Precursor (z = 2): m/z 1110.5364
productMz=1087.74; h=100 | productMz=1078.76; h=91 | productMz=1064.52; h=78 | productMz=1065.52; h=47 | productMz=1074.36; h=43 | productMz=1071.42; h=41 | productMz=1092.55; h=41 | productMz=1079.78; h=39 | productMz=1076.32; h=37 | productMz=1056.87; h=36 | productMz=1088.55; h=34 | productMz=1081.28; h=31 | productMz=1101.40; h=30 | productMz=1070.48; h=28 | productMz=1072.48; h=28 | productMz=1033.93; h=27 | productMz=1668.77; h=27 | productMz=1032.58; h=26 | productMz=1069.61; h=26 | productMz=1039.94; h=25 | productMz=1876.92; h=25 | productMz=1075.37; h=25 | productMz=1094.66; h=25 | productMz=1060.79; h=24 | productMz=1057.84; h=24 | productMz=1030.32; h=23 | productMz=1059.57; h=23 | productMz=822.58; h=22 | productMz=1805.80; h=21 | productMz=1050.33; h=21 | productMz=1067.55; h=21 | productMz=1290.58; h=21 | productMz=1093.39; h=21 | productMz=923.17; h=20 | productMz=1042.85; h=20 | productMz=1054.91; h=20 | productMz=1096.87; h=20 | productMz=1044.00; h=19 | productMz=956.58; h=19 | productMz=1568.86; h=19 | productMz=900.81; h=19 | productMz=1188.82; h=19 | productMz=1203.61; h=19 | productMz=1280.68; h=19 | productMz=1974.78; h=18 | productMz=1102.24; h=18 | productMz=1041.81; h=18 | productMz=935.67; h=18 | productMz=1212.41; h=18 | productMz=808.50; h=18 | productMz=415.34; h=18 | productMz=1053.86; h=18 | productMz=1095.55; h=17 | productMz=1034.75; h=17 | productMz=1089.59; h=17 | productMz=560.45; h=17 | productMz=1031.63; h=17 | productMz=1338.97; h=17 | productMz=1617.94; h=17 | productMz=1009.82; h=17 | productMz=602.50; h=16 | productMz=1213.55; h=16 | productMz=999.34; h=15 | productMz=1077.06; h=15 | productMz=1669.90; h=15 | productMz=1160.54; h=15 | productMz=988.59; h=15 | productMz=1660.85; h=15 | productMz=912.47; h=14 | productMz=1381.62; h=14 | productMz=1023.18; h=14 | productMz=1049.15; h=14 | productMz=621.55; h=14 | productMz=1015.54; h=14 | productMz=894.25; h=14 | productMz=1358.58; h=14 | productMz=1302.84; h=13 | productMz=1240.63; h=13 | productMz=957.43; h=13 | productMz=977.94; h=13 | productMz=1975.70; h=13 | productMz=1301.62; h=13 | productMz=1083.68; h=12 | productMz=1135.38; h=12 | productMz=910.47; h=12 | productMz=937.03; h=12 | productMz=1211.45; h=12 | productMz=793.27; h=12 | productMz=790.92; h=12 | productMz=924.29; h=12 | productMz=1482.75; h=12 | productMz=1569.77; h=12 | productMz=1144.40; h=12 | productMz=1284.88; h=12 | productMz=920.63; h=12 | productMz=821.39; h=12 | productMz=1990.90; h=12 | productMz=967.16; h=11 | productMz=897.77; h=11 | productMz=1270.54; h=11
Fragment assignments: none
Potential peptides: no reliable match
Measured neutral mass: 2219.058 Da

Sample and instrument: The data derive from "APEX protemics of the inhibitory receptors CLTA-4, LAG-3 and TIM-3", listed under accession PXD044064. The analysed material came from Mus musculus. Conditions of this sample: strain: CL4 TCR transgenic BALB/c; material: CD8+ cytotoxic T cells; medium: IL-2 medium; extract: streptavidin pull-down of APEX2 biotinylated proteins. Protease for the digest: trypsin. MS instrument: Orbitrap Fusion | fragmentation: CID. Fragment m/z values are accurate only to about 0.5.